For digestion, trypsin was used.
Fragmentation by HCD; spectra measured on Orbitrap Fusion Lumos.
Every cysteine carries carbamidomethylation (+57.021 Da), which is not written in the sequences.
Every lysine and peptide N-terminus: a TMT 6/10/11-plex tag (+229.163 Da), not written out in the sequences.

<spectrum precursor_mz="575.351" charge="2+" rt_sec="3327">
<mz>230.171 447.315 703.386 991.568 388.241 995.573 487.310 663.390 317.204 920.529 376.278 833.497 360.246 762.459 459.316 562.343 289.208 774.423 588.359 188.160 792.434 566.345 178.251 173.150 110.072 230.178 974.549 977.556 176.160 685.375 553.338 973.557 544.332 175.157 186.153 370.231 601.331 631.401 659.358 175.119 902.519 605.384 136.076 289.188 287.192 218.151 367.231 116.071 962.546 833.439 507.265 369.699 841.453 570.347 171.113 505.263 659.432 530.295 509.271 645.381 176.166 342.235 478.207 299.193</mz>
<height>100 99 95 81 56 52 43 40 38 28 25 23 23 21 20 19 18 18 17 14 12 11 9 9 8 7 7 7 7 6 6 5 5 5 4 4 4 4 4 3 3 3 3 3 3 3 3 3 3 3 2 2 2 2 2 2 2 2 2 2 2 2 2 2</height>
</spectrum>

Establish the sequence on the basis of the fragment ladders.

Taking the precursor at m/z 575.351 with its charge of 2+, we get a neutral mass of 1148.687 Da.

For the y series, read from the C-terminus and start from water plus a proton (19.018):
y1 376.278: +357.260 = K(+229.16)
y2 447.315: +71.037 = A
y3 562.343: +115.028 = D
y4 663.390: +101.047 = T
y5 762.459: +99.069 = V
y6 833.497: +71.038 = A
Delta (MH+ - last y): 316.20 = S with the terminal +229.16

In the b series, reading runs from the N-terminus and begins at a proton (1.007):
b1 317.204: +316.197 = S with the terminal +229.16
b2 388.241: +71.037 = A
b3 487.310: +99.069 = V
b4 588.359: +101.049 = T
b5 703.386: +115.027 = D
b6 774.423: +71.037 = A
Step from the final b ion to the whole peptide (MH+ - H2O): 357.26 = K(+229.16)

Peptide matched to the spectrum: SAVTDAK, computed mass 1148.681 Da.

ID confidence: high, 99%
Fragment matches:
171.113  internal AV
230.171  cleaved tag
289.208  a1
317.204  b1
360.246  a2
370.231  b2-H2O
376.278  y1
388.241  b2
447.315  y2
459.316  a3
487.310  b3
544.332  y3-H2O
562.343  y3
566.345  parent-H2O²⁺
570.347  b4-H2O
588.359  b4
645.381  y4-H2O
663.390  y4
685.375  b5-H2O
703.386  b5
762.459  y5
774.423  b6
833.497  y6